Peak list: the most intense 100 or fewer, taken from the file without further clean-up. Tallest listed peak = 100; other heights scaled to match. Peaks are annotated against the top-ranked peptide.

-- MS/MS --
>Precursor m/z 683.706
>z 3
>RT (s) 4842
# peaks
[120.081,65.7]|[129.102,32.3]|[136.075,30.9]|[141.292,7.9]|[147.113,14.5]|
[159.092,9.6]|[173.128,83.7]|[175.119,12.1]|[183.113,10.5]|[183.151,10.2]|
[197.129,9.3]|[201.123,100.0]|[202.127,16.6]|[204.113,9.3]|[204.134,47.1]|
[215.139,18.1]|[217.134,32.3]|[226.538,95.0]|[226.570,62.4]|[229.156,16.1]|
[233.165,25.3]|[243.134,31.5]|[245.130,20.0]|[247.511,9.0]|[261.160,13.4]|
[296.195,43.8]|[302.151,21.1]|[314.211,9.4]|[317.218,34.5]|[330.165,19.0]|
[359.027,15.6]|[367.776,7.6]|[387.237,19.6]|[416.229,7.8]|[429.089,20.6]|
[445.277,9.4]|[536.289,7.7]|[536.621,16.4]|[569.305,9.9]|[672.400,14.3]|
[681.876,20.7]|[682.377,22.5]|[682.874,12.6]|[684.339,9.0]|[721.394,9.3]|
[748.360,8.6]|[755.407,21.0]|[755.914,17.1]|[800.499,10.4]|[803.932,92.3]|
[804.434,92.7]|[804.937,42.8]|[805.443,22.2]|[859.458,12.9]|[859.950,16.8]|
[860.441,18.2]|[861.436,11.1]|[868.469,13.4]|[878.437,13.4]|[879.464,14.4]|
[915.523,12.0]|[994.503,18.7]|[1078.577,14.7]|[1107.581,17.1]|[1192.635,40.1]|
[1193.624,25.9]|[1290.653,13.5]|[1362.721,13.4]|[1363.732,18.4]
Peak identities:
| m/z | ion |
|---|---|
| 147.11 | y1 +K |
| 204.13 | y2 +G |
| 317.22 | y3 +L |
| 445.28 | y4 +Q |
| 672.40 | y6 +NI |
| 800.50 | y7 +K |
| 915.52 | y8 +D |
| 1078.58 | y9 +Y |
| 1192.64 | y10 +N |
| 1362.72 | y12 +GI |
| 681.88 | y12^2 |
| 755.41 | y13^2 +F |
| 803.93 | y14^2 +P |
| 201.12 | b2 +IS |
| 314.21 | b3 +L |
| 129.10 | y1-18 |
| 859.46 | y15-18^2 |
| 859.95 | y15-17^2 |
| 183.11 | b2-18 |
| 296.20 | b3-18 |
| 173.13 | a2 |
| 215.14 | internal LE-28 |
| 217.13 | internal PF-28 |
| 243.13 | internal LE |
| 245.13 | internal PF |
| 302.15 | internal PFG |
| 330.17 | internal SLE |
| 120.08 | immonium F |
| 136.08 | immonium Y |
| 202.13 | b2 isotope |
| 682.38 | y12^2 isotope |
| 682.87 | y12^2 2nd isotope |
| 755.91 | y13^2 isotope |
| 804.43 | y14^2 isotope |
| 804.94 | y14^2 2nd isotope |
| 805.44 | y14^2 3rd isotope |
| 1363.73 | y12 isotope |
Assignment: ISLEPFGINYDKNIQLGK [secure]
PTMs: none
Monoisotopic mass: 2048.0942 Da
Intensity explained: 67%
Source protein: Phosphotransferase (CBS1_00655, A0AAE5XC92)
Location: 395-412
Precursor neutral mass: 2048.096 Da
Residues whose order the peaks leave open: I1-S2, G7-I8, N13-I14

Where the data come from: organism=Fervidobacterium changbaicum. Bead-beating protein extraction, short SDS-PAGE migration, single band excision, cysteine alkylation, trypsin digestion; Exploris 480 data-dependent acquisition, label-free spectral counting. Experimental condition: strain: CBS-1; genome: CP026721. For digestion, trypsin was used. MS instrument: Orbitrap Exploris 480.